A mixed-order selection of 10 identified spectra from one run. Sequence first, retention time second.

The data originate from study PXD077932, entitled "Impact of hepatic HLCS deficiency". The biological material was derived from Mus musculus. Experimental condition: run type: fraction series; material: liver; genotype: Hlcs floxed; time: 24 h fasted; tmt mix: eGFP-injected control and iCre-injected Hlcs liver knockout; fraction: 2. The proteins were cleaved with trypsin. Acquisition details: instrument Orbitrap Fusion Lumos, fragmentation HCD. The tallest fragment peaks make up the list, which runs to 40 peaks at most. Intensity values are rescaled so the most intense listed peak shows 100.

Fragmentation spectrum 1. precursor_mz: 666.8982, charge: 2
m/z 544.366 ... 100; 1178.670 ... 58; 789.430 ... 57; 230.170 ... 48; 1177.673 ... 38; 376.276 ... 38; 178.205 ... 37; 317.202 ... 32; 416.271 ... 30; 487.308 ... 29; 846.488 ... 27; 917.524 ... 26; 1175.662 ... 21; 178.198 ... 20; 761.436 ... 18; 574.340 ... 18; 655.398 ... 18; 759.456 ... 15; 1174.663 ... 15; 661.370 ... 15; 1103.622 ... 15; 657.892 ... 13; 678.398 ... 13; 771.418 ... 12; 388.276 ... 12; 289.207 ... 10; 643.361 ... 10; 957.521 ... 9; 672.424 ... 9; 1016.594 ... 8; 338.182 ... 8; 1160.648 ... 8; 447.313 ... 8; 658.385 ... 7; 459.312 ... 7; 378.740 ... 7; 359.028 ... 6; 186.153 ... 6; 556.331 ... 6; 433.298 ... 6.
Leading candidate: (+229.16)-SVASSQPAK(+229.16)
Conf.: very high
Lower-ranked matches: -
Peak assignments:
m/z 544.366 ... 100 y3; 1178.670 ... 58 ?; 789.430 ... 57 b6; 230.170 ... 48 tag ion; 1177.673 ... 38 ?; 376.276 ... 38 y1; 178.205 ... 37 ?; 317.202 ... 32 b1; 416.271 ... 30 b2; 487.308 ... 29 b3; 846.488 ... 27 y6; 917.524 ... 26 y7; 1175.662 ... 21 ?; 178.198 ... 20 ?; 761.436 ... 18 a6; 574.340 ... 18 b4; 655.398 ... 18 y4-NH3; 759.456 ... 15 y5; 1174.663 ... 15 ?; 661.370 ... 15 b5; 1103.622 ... 15 ?; 657.892 ... 13 prec-H2O++; 678.398 ... 13 ?; 771.418 ... 12 b6-H2O; 388.276 ... 12 a2; 289.207 ... 10 a1; 643.361 ... 10 b5-H2O; 957.521 ... 9 b8; 672.424 ... 9 y4; 1016.594 ... 8 y8; 338.182 ... 8 ?; 1160.648 ... 8 ?; 447.313 ... 8 y2; 658.385 ... 7 prec-NH3++; 459.312 ... 7 a3; 378.740 ... 7 ?; 359.028 ... 6 ?; 186.153 ... 6 ?; 556.331 ... 6 b4-H2O; 433.298 ... 6 ?.
RT: 18.8 min

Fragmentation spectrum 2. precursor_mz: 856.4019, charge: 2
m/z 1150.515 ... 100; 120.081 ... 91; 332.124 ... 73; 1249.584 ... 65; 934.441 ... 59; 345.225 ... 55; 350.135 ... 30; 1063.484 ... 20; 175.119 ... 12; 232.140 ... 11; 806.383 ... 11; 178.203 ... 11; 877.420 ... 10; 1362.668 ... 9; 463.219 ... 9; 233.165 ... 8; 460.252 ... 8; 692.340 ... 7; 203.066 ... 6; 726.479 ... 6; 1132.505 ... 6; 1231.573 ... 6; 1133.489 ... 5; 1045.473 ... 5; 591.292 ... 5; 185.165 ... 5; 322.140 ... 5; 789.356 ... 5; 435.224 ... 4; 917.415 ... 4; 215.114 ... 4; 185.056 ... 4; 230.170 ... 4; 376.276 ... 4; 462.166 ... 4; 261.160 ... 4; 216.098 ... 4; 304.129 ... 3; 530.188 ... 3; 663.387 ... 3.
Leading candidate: DSFIVSEGANTMDIGR
Conf.: very high
Lower-ranked matches: -
Peak assignments:
m/z 1150.515 ... 100 y11; 120.081 ... 91 immonium F; 332.124 ... 73 b3-H2O; 1249.584 ... 65 y12; 934.441 ... 59 y9; 345.225 ... 55 y3; 350.135 ... 30 b3; 1063.484 ... 20 y10; 175.119 ... 12 y1; 232.140 ... 11 y2; 806.383 ... 11 y7; 178.203 ... 11 ?; 877.420 ... 10 y8; 1362.668 ... 9 y13; 463.219 ... 9 b4; 233.165 ... 8 int. FI-CO; 460.252 ... 8 y4; 692.340 ... 7 y6; 203.066 ... 6 b2; 726.479 ... 6 ?; 1132.505 ... 6 y11-H2O; 1231.573 ... 6 y12-H2O; 1133.489 ... 5 y11-NH3; 1045.473 ... 5 y10-H2O; 591.292 ... 5 y5; 185.165 ... 5 ?; 322.140 ... 5 a3; 789.356 ... 5 y7-NH3; 435.224 ... 4 a4; 917.415 ... 4 y9-NH3; 215.114 ... 4 y2-NH3; 185.056 ... 4 b2-H2O; 230.170 ... 4 ?; 376.276 ... 4 ?; 462.166 ... 4 int. NTMD; 261.160 ... 4 int. FI; 216.098 ... 4 int. NT; 304.129 ... 3 ?; 530.188 ... 3 ?; 663.387 ... 3 ?.
RT: 46.2 min

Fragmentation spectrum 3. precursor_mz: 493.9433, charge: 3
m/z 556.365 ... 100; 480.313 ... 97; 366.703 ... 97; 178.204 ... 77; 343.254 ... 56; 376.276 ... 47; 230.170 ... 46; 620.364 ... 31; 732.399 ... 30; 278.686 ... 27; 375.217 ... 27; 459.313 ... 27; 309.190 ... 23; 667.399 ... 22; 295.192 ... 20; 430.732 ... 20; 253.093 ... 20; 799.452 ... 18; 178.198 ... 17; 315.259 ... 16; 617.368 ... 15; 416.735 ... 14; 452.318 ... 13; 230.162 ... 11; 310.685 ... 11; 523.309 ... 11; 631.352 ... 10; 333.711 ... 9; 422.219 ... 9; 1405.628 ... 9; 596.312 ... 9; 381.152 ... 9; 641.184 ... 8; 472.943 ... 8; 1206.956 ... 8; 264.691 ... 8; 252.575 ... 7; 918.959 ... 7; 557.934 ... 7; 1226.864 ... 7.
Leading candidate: (+229.16)-IHHDQPM(+15.99)K(+229.16)
Conf.: very high
Lower-ranked matches: -
Peak assignments:
m/z 556.365 ... 100 y3-CH4SO; 480.313 ... 97 b2; 366.703 ... 97 b4++; 178.204 ... 77 ?; 343.254 ... 56 b1; 376.276 ... 47 y1; 230.170 ... 46 tag ion; 620.364 ... 31 y3; 732.399 ... 30 b4; 278.686 ... 27 y3-CH4SO++; 375.217 ... 27 ?; 459.313 ... 27 y2-CH4SO; 309.190 ... 23 b3++; 667.399 ... 22 ?; 295.192 ... 20 ?; 430.732 ... 20 b5++; 253.093 ... 20 int. HD; 799.452 ... 18 y5-CH4SO; 178.198 ... 17 ?; 315.259 ... 16 a1; 617.368 ... 15 b3; 416.735 ... 14 ?; 452.318 ... 13 a2; 230.162 ... 11 ?; 310.685 ... 11 y3++; 523.309 ... 11 y2; 631.352 ... 10 ?; 333.711 ... 9 ?; 422.219 ... 9 b5-NH3++; 1405.628 ... 9 ?; 596.312 ... 9 ?; 381.152 ... 9 int. HDQ; 641.184 ... 8 ?; 472.943 ... 8 ?; 1206.956 ... 8 ?; 264.691 ... 8 ?; 252.575 ... 7 ?; 918.959 ... 7 ?; 557.934 ... 7 ?; 1226.864 ... 7 ?.
RT: 14.2 min

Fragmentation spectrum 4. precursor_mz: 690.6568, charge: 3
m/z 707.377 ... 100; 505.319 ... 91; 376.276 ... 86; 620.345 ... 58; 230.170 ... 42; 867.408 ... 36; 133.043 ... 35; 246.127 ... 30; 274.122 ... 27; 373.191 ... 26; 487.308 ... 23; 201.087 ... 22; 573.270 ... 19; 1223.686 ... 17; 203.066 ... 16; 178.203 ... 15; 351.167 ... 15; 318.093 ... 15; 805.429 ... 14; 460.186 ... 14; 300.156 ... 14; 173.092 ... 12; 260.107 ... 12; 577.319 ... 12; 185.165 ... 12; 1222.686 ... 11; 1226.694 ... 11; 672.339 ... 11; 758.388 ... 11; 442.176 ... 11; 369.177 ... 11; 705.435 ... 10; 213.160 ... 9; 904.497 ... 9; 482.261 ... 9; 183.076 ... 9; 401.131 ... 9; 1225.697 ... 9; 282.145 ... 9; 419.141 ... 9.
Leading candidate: EAVC(+57.02)IVLSDDTC(+57.02)SDEK(+229.16)
Conf.: very high
Lower-ranked matches: -
Peak assignments:
m/z 707.377 ... 100 y4; 505.319 ... 91 y2; 376.276 ... 86 y1; 620.345 ... 58 y3; 230.170 ... 42 tag ion; 867.408 ... 36 y5; 133.043 ... 35 immonium C(cam); 246.127 ... 30 int. C(+57.02)I-CO; 274.122 ... 27 int. C(+57.02)I; 373.191 ... 26 int. VC(+57.02)I; 487.308 ... 23 y2-H2O; 201.087 ... 22 b2; 573.270 ... 19 b5; 1223.686 ... 17 ?; 203.066 ... 16 int. SD; 178.203 ... 15 ?; 351.167 ... 15 ?; 318.093 ... 15 int. SDD; 805.429 ... 14 ?; 460.186 ... 14 b4; 300.156 ... 14 b3; 173.092 ... 12 a2; 260.107 ... 12 int. VC(+57.02); 577.319 ... 12 ?; 185.165 ... 12 int. IV-CO; 1222.686 ... 11 ?; 1226.694 ... 11 ?; 672.339 ... 11 b6; 758.388 ... 11 ?; 442.176 ... 11 b4-H2O; 369.177 ... 11 ?; 705.435 ... 10 ?; 213.160 ... 9 int. IV; 904.497 ... 9 ?; 482.261 ... 9 ?; 183.076 ... 9 b2-H2O; 401.131 ... 9 ?; 1225.697 ... 9 ?; 282.145 ... 9 b3-H2O; 419.141 ... 9 int. SDDT.
RT: 39.5 min

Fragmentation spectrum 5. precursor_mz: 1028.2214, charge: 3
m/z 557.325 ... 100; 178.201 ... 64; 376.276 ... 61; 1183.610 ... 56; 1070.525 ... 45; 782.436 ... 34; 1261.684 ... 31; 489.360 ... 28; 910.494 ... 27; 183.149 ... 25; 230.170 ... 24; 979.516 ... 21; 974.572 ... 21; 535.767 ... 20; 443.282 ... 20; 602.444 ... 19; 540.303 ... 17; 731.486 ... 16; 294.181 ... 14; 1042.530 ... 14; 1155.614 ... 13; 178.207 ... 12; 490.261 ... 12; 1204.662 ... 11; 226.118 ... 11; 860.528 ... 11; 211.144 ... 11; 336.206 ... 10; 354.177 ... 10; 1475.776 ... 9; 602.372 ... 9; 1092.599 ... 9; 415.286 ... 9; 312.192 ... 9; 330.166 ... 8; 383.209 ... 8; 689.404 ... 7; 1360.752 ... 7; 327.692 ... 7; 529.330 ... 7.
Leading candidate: (+229.16)-GGVNPQQC(+57.02)LPITLDVGTENEELLK(+229.16)
Conf.: very high
Lower-ranked matches: -
Peak assignments:
m/z 557.325 ... 100 b4; 178.201 ... 64 ?; 376.276 ... 61 y1; 1183.610 ... 56 b9; 1070.525 ... 45 b8; 782.436 ... 34 b6; 1261.684 ... 31 y9; 489.360 ... 28 y2; 910.494 ... 27 b7; 183.149 ... 25 int. LP-CO; 230.170 ... 24 tag ion; 979.516 ... 21 ?; 974.572 ... 21 y6; 535.767 ... 20 ?; 443.282 ... 20 b3; 602.444 ... 19 y3; 540.303 ... 17 b4-NH3; 731.486 ... 16 y4; 294.181 ... 14 int. PIT-H2O; 1042.530 ... 14 a8; 1155.614 ... 13 a9; 178.207 ... 12 ?; 490.261 ... 12 ?; 1204.662 ... 11 y8; 226.118 ... 11 int. PQ; 860.528 ... 11 y5; 211.144 ... 11 int. LP; 336.206 ... 10 ?; 354.177 ... 10 int. PQQ; 1475.776 ... 9 y11; 602.372 ... 9 ?; 1092.599 ... 9 ?; 415.286 ... 9 a3; 312.192 ... 9 int. PIT; 330.166 ... 8 int. TLD; 383.209 ... 8 ?; 689.404 ... 7 ?; 1360.752 ... 7 y10; 327.692 ... 7 ?; 529.330 ... 7 a4.
RT: 59.7 min

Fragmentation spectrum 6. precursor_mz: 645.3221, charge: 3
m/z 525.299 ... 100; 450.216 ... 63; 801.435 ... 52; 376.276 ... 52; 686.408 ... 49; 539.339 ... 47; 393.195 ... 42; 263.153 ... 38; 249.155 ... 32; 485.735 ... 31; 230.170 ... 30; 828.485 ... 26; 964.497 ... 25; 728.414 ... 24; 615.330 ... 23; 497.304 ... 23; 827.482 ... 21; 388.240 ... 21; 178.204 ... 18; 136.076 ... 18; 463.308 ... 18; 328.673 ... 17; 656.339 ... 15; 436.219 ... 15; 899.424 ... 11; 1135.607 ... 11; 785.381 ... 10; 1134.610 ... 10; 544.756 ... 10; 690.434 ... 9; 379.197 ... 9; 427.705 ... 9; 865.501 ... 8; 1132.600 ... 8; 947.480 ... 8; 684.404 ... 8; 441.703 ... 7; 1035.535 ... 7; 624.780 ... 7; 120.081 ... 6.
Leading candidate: (+229.16)-GTHMENAYDFYK(+229.16)
Conf.: very high
Lower-ranked matches: -
Peak assignments:
m/z 525.299 ... 100 b3; 450.216 ... 63 b6++; 801.435 ... 52 y4; 376.276 ... 52 y1; 686.408 ... 49 y3; 539.339 ... 47 y2; 393.195 ... 42 b5++; 263.153 ... 38 b3++; 249.155 ... 32 ?; 485.735 ... 31 b7++; 230.170 ... 30 tag ion; 828.485 ... 26 ?; 964.497 ... 25 y5; 728.414 ... 24 ?; 615.330 ... 23 ?; 497.304 ... 23 a3; 827.482 ... 21 ?; 388.240 ... 21 b2; 178.204 ... 18 ?; 136.076 ... 18 immonium Y; 463.308 ... 18 ?; 328.673 ... 17 b4++; 656.339 ... 15 b4; 436.219 ... 15 ?; 899.424 ... 11 b6; 1135.607 ... 11 ?; 785.381 ... 10 b5; 1134.610 ... 10 ?; 544.756 ... 10 ?; 690.434 ... 9 ?; 379.197 ... 9 ?; 427.705 ... 9 ?; 865.501 ... 8 ?; 1132.600 ... 8 ?; 947.480 ... 8 y5-NH3; 684.404 ... 8 ?; 441.703 ... 7 b6-NH3++; 1035.535 ... 7 y6; 624.780 ... 7 b9++; 120.081 ... 6 immonium F.
RT: 37.3 min

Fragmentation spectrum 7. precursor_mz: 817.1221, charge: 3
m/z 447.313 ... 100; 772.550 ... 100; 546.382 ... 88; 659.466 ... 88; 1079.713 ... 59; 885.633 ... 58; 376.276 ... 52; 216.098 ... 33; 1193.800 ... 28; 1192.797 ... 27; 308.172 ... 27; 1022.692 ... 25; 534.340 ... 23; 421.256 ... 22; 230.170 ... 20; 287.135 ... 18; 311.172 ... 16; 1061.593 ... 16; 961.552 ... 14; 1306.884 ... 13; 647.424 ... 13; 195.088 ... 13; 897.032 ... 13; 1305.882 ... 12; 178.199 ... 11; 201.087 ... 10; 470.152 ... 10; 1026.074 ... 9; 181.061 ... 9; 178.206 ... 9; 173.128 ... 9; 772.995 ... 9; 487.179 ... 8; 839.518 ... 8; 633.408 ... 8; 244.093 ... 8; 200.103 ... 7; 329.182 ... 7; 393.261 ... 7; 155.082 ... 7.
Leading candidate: ISQAEEDDQQLLGHLLLVAK(+229.16)
Conf.: very high
Lower-ranked matches: -
Peak assignments:
m/z 447.313 ... 100 y2; 772.550 ... 100 y5; 546.382 ... 88 y3; 659.466 ... 88 y4; 1079.713 ... 59 y8; 885.633 ... 58 y6; 376.276 ... 52 y1; 216.098 ... 33 int. SQ; 1193.800 ... 28 y9 isotope; 1192.797 ... 27 y9; 308.172 ... 27 int. LGH; 1022.692 ... 25 y7; 534.340 ... 23 ?; 421.256 ... 22 int. LLGH; 230.170 ... 20 tag ion; 287.135 ... 18 int. SQA; 311.172 ... 16 b3-H2O; 1061.593 ... 16 ?; 961.552 ... 14 ?; 1306.884 ... 13 y10 isotope; 647.424 ... 13 ?; 195.088 ... 13 int. GH; 897.032 ... 13 ?; 1305.882 ... 12 y10; 178.199 ... 11 ?; 201.087 ... 10 int. AE; 470.152 ... 10 ?; 1026.074 ... 9 ?; 181.061 ... 9 ?; 178.206 ... 9 ?; 173.128 ... 9 a2; 772.995 ... 9 y12-NH3++; 487.179 ... 8 int. DDQQ; 839.518 ... 8 ?; 633.408 ... 8 ?; 244.093 ... 8 int. DQ; 200.103 ... 7 int. QA; 329.182 ... 7 b3; 393.261 ... 7 ?; 155.082 ... 7 ?.
RT: 62.4 min

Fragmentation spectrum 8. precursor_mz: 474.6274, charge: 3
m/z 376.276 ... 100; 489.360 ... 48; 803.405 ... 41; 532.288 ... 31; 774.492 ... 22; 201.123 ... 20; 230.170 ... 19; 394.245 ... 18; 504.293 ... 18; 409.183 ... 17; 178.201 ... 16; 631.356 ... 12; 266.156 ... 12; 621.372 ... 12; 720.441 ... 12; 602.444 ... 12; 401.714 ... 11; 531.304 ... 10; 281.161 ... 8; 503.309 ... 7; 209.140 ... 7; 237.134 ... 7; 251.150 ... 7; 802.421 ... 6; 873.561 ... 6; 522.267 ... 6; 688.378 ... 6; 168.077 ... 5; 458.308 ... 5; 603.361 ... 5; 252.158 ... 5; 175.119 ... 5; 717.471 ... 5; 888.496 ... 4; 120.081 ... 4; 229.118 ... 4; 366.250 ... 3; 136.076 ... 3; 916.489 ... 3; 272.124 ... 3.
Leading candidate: QGLLHVGDIIK(+229.16)
Conf.: very high
Lower-ranked matches: -
Peak assignments:
m/z 376.276 ... 100 y1; 489.360 ... 48 y2; 803.405 ... 41 b8-NH3; 532.288 ... 31 b5-NH3; 774.492 ... 22 y5; 201.123 ... 20 int. DI-CO; 230.170 ... 19 tag ion; 394.245 ... 18 b4-H2O; 504.293 ... 18 ?; 409.183 ... 17 int. HVGD; 178.201 ... 16 ?; 631.356 ... 12 b6-NH3; 266.156 ... 12 b5-H2O++; 621.372 ... 12 ?; 720.441 ... 12 ?; 602.444 ... 12 y3; 401.714 ... 11 b8-H2O++; 531.304 ... 10 b5-H2O; 281.161 ... 8 b3-H2O; 503.309 ... 7 ?; 209.140 ... 7 int. HV-CO; 237.134 ... 7 int. HV; 251.150 ... 7 int. LH; 802.421 ... 6 b8-H2O; 873.561 ... 6 y6; 522.267 ... 6 ?; 688.378 ... 6 b7-NH3; 168.077 ... 5 b2-H2O; 458.308 ... 5 ?; 603.361 ... 5 ?; 252.158 ... 5 ?; 175.119 ... 5 ?; 717.471 ... 5 y4; 888.496 ... 4 ?; 120.081 ... 4 ?; 229.118 ... 4 int. DI; 366.250 ... 3 ?; 136.076 ... 3 ?; 916.489 ... 3 b9-NH3; 272.124 ... 3 int. VGD.
RT: 44.1 min

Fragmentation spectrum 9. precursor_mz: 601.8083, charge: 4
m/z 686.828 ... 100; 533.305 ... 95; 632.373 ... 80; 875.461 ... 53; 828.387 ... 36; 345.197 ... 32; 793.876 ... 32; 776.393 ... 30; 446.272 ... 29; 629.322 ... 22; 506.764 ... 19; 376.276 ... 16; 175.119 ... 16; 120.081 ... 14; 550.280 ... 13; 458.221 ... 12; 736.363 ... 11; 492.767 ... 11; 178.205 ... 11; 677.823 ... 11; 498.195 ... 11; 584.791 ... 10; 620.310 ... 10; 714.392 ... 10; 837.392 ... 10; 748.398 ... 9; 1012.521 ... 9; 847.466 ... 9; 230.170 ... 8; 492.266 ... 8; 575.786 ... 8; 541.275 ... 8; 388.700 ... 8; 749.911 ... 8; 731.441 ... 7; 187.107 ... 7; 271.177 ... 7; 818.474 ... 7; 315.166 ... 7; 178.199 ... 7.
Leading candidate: (+229.16)-N(+0.98)FHFVHSSADVDSVVSGTLR
Conf.: very high
Lower-ranked matches: -
Peak assignments:
m/z 686.828 ... 100 b10++; 533.305 ... 95 y5; 632.373 ... 80 y6; 875.461 ... 53 b5; 828.387 ... 36 b13-H2O++; 345.197 ... 32 b1; 793.876 ... 32 b12++; 776.393 ... 30 b4; 446.272 ... 29 y4; 629.322 ... 22 b3; 506.764 ... 19 b6++; 376.276 ... 16 ?; 175.119 ... 16 y1; 120.081 ... 14 immonium F; 550.280 ... 13 b7++; 458.221 ... 12 b10+++; 736.363 ... 11 b11++; 492.767 ... 11 ?; 178.205 ... 11 ?; 677.823 ... 11 b10-H2O++; 498.195 ... 11 ?; 584.791 ... 10 b8-H2O++; 620.310 ... 10 b9-H2O++; 714.392 ... 10 ?; 837.392 ... 10 b13++; 748.398 ... 9 a4; 1012.521 ... 9 b6; 847.466 ... 9 a5; 230.170 ... 8 tag ion; 492.266 ... 8 b2; 575.786 ... 8 ?; 541.275 ... 8 b7-H2O++; 388.700 ... 8 b4++; 749.911 ... 8 ?; 731.441 ... 7 y7; 187.107 ... 7 int. SV; 271.177 ... 7 y2-NH3; 818.474 ... 7 y8; 315.166 ... 7 b3++; 178.199 ... 7 ?.
RT: 50.4 min

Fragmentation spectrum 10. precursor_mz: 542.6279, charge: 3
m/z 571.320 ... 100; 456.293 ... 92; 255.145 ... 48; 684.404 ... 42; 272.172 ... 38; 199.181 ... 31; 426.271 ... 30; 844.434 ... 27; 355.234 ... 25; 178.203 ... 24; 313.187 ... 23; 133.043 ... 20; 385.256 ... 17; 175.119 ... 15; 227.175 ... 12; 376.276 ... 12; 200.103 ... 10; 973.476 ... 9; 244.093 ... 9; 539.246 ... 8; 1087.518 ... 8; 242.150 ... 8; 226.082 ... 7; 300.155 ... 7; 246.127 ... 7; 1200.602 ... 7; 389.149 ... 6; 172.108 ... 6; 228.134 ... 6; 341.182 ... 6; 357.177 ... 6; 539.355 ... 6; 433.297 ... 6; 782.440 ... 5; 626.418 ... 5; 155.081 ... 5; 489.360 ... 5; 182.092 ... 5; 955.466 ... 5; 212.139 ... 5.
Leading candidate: IIQALNEC(+57.02)LDALPR
Conf.: very high
Lower-ranked matches: -
Peak assignments:
m/z 571.320 ... 100 y5; 456.293 ... 92 y4; 255.145 ... 48 y2-NH3; 684.404 ... 42 y6; 272.172 ... 38 y2; 199.181 ... 31 a2; 426.271 ... 30 b4; 844.434 ... 27 y7; 355.234 ... 25 b3; 178.203 ... 24 ?; 313.187 ... 23 int. IQA; 133.043 ... 20 immonium C(cam); 385.256 ... 17 y3; 175.119 ... 15 y1; 227.175 ... 12 b2; 376.276 ... 12 ?; 200.103 ... 10 int. QA; 973.476 ... 9 y8; 244.093 ... 9 int. NE; 539.246 ... 8 ?; 1087.518 ... 8 y9; 242.150 ... 8 int. IQ; 226.082 ... 7 int. NE-H2O; 300.155 ... 7 int. LDA; 246.127 ... 7 ?; 1200.602 ... 7 y10; 389.149 ... 6 int. C(+57.02)LD; 172.108 ... 6 int. QA-CO; 228.134 ... 6 int. LN; 341.182 ... 6 ?; 357.177 ... 6 int. LNE; 539.355 ... 6 b5; 433.297 ... 6 ?; 782.440 ... 5 b7; 626.418 ... 5 ?; 155.081 ... 5 ?; 489.360 ... 5 ?; 182.092 ... 5 ?; 955.466 ... 5 y8-H2O; 212.139 ... 5 ?.
RT: 50.1 min